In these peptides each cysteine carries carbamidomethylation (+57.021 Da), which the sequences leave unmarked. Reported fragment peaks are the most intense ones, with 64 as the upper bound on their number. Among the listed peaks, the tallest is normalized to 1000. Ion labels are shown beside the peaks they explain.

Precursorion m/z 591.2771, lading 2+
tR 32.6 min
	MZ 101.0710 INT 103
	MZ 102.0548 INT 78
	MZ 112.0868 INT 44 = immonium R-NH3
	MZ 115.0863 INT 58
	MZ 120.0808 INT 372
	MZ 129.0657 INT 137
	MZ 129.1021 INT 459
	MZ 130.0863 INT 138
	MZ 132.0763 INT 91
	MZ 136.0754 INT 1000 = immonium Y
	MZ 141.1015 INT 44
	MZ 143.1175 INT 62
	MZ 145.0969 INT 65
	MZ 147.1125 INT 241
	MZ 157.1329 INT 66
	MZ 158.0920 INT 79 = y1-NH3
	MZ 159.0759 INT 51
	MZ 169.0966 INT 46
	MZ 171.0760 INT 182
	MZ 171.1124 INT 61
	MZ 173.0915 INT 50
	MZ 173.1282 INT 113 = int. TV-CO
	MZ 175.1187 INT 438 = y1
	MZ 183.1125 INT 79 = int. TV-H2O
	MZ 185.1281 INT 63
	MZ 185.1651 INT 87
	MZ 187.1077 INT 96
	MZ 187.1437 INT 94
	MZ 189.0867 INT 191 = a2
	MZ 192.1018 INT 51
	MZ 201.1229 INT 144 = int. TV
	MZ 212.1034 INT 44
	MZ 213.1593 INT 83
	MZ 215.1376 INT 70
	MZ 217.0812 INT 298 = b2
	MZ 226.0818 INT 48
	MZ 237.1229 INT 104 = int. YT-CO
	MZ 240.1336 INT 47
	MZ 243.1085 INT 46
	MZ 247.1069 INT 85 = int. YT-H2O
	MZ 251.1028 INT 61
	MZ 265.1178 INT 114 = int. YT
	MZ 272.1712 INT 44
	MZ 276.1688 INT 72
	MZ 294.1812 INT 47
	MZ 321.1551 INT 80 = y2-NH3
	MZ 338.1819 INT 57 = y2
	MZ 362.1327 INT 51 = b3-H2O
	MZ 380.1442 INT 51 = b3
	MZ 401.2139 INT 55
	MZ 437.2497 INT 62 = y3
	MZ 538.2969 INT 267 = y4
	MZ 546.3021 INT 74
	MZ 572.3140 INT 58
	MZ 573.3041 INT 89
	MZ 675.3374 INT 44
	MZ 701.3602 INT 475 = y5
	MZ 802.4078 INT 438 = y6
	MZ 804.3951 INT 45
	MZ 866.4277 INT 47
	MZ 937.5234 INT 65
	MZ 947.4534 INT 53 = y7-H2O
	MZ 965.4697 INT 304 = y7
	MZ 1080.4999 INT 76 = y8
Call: TDYTYTVYR - firm, 99%
Calculated mass: 1180.5401 Da; Precursor mass error: -0.3 ppm; Backbone bonds with an ion: 8 of 8; Observed mass: 1180.540 Da; Cleavage: one end was not made by the enzyme; Stretches of unproven order: none

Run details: The peptides come from proteins digested with trypsin. Acquisition instrument: Q Exactive HF.